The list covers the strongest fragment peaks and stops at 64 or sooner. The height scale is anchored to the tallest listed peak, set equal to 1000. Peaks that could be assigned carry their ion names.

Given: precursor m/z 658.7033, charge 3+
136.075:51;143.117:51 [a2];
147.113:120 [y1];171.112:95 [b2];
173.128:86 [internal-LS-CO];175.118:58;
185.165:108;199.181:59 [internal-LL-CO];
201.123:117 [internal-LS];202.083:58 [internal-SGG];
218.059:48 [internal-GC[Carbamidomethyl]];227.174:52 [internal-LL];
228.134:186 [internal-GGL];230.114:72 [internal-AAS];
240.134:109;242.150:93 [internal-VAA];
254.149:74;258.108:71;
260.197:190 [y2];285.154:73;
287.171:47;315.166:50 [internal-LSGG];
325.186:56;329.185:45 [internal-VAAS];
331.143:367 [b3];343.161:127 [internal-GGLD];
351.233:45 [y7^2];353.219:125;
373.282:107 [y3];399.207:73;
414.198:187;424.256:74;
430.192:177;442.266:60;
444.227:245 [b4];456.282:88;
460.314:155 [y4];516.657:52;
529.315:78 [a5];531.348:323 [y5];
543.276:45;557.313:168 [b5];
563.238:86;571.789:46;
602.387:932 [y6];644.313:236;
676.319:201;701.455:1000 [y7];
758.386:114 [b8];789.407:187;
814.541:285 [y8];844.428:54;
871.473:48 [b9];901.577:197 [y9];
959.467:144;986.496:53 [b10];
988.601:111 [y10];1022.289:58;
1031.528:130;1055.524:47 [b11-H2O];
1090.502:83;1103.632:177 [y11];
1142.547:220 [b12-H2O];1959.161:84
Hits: {"IGC[Carbamidomethyl]LLSGGLDSSLVAASLLK": "99%"}
Mods: carbamidomethylation on C3 | Formula: C86H152N22O28S | Error: +0.7 ppm | Backbone bonds with an ion: 16 of 19 | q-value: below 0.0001 | Protein match: Asparagine synthetase [glutamine-hydrolyzing] (Asns, P49088) | Measured neutral mass: 1973.088 Da | Residues whose order the peaks leave open: I1-G2, S6-G8

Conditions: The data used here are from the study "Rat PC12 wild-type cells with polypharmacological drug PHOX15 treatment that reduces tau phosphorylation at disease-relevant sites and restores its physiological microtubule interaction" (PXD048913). The sample comes from Rattus norvegicus. Proteins were proteolysed with trypsin. Source instrument: Q Exactive.